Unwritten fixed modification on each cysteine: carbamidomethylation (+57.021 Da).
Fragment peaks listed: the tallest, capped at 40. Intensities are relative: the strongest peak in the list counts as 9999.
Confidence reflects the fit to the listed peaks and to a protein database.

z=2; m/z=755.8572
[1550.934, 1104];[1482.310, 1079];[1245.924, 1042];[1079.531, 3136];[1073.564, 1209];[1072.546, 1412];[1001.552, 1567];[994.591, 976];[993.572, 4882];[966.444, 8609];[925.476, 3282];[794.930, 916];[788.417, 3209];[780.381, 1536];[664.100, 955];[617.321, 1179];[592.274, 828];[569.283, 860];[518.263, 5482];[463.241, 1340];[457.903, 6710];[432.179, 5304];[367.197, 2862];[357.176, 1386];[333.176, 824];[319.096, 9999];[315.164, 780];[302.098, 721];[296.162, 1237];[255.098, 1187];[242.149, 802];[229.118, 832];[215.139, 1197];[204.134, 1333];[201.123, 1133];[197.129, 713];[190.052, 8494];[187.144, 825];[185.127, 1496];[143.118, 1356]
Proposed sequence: (+42.01)-M(+15.99)ELLGEYVGQEGK
How sure: 99%
Modified residues: acetylation on the N-terminus and oxidation on M1 | Molecular formula: C65H103N15O24S | Calculated mass: 1509.7021 Da | Mass error: -1.5 ppm | Matched intensity: 51% | Cleavages seen: 9 of 12 | Residues the ladder does not order: G5-E6, G9-Q10, G12-K13
Peak identities: b2 at 319.096; y9 at 966.444; b1 at 190.052; y5 at 518.263; b3 at 432.179; y10 at 1079.531; y7 at 780.381; y2 at 204.134; b2-CH4SO at 255.098; y6 at 617.321; y3 at 333.176; y3-H2O at 315.164

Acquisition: Source organism: Homo sapiens. Recorded for this sample: strain: U2OS; material: whole cell lysate; method: SILAC (light vs heavy arginine), Q Exactive Top10 DDA. Digestion enzyme: trypsin. Note that fragmentation was by HCD.